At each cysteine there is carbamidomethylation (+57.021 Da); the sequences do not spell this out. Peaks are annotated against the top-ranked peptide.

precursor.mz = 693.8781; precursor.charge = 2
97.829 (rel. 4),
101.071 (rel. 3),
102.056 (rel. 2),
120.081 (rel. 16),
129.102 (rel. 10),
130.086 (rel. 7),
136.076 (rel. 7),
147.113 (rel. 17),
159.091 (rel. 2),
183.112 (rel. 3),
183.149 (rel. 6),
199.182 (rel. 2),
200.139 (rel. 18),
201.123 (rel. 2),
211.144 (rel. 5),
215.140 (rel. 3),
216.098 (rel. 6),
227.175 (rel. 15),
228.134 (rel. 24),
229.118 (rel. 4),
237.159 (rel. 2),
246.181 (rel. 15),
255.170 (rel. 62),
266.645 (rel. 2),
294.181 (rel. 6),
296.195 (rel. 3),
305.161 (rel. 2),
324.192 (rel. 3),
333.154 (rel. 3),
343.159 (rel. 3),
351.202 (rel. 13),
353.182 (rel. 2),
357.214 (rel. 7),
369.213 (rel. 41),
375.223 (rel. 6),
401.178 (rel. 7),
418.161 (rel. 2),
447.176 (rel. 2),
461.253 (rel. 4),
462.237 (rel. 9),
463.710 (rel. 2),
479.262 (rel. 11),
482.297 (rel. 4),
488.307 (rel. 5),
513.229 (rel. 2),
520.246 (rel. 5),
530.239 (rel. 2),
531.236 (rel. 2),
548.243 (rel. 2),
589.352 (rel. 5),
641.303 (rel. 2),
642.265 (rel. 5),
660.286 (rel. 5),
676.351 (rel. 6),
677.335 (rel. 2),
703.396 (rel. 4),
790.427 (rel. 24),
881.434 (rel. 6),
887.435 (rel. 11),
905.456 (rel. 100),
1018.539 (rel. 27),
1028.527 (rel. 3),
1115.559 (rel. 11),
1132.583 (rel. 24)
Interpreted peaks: 102.056: imm(E), 129.102: y1-18, 130.086: y1-17, 147.113: y1, 200.139: internal-IN-28, 201.123: internal-ID-28, 215.140: internal-TL, 216.098: internal-NT, 227.175: a2, 228.134: internal-IN, 229.118: internal-ID, 237.159: b2-18, 246.181: y2, 255.170: b2, 343.159: internal-NID, 351.202: b3-18, 357.214: y3-18, 369.213: b3, 375.223: y3, 482.297: b4, 488.307: y4, 589.352: y5, 703.396: y6, 790.427: y7, 881.434: b8-18, 905.456: y8, 1018.539: y9, 1115.559: y10-17, 1132.583: y10
Sequence: [+27.9949]-LINIDSNTLEVK (likely)
Neutral mass: 1385.742 Da

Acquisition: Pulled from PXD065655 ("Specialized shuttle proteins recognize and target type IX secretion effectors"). The biological material was derived from Flavobacterium johnsoniae. Experimental condition: strain: CJ1827 (streptomycin-resistant derivative of ATCC 17061); material: cell lysate; medium: Casitone Yeast Extract (CYE); extract: anti-GFP co-immunoprecipitation after DSSO cross-linking. Digested with trypsin. Instrument for these spectra: Q Exactive Plus. Fragments with a clear isotope pattern were recalculated as singly charged ions.